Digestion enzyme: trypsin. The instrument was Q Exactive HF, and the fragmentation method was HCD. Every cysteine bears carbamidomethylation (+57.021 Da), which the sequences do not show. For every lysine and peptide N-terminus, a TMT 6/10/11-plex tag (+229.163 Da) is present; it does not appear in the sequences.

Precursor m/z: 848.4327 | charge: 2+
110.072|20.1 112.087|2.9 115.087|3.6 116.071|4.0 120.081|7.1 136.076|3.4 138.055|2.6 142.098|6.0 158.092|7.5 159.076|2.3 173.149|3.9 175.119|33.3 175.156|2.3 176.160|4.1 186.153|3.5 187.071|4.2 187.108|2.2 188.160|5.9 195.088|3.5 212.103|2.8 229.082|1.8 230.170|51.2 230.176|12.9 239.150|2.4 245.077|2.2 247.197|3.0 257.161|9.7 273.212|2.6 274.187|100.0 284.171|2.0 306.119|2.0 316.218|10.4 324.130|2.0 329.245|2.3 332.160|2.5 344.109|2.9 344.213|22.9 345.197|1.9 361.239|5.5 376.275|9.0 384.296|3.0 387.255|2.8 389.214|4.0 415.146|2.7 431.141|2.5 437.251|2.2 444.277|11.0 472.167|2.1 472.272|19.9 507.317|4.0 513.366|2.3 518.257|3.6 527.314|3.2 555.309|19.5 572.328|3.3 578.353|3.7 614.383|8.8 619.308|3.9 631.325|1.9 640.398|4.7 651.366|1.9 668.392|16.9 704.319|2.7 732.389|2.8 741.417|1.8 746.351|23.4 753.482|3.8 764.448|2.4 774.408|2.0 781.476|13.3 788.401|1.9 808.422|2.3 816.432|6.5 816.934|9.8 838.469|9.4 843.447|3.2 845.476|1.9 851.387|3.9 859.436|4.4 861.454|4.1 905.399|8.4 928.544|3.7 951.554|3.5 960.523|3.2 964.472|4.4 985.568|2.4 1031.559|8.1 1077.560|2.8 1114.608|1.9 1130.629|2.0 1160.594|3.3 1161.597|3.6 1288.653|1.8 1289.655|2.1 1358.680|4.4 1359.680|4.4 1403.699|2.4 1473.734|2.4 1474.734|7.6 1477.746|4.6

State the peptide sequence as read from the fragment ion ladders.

The precursor is at m/z 848.4327, its charge is 2+, and its neutral mass is 1694.851 Da.

The y ladder begins at 19.018 (water plus a proton) and is read from the C-terminus:
y1 175.119: +156.101 = R
y2 274.187: +99.068 = V
y3 389.214: +115.027 = D
y4 518.257: +129.043 = E
y 704.319: +186.062 = a gap that may be W, or A + D, or E + G (this step gives no order)
y 851.387: +147.068 = F
y 964.472: +113.085 = L/I
y 1077.560: +113.088 = L/I
MH+ - last y ion: 618.30 = a gap (residues unknown)

With a proton (1.007) as the starting point, the b ladder from the N-terminus reads:
b1 344.213: +343.206 = N with the terminal +229.16
b2 472.272: +128.059 = Q
b3 619.308: +147.036 = M(+15.99)
b4 732.389: +113.081 = L/I
b5 845.476: +113.087 = L/I

These steps get as far as NQM(+15.99)LLF[186.062 Da]EDVR, leaving the gaps open. I and L are not distinguished.

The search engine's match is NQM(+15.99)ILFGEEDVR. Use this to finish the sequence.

186.062 = GE (calculated 186.064)
The whole peptide comes to 1694.850 Da, against 1694.851 measured.

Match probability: 0.99
Peak assignments:
  175.119 y1+
  274.187 y2+
  389.214 y3+
  518.257 y4+
  704.319 y6+
  851.387 y7+
  964.472 y8+
  1077.560 y9+
  344.213 b1+
  472.272 b2+
  619.308 b3+
  732.389 b4+
  845.476 b5+
  158.092 y1-NH3+
  257.161 y2-NH3+
  1288.653 y11-CH4SO+
  555.309 b3-CH4SO+
  668.392 b4-CH4SO+
  781.476 b5-CH4SO+
  928.544 b6-CH4SO+
  985.568 b7-CH4SO+
  1031.559 b7-H2O+
  1114.608 b8-CH4SO+
  1160.594 b8-H2O+
  1358.680 b10-CH4SO+
  316.218 a1+
  444.277 a2+
  816.432 parent-CH4SO++
  431.141 internal GEED
  112.087 R-NH3 immonium
  120.081 F immonium
  230.170 intact tag
  816.934 parent-CH4SO++ isotope
  1161.597 b8-H2O+ isotope
  1289.655 y11-CH4SO+ isotope
  1359.680 b10-CH4SO+ isotope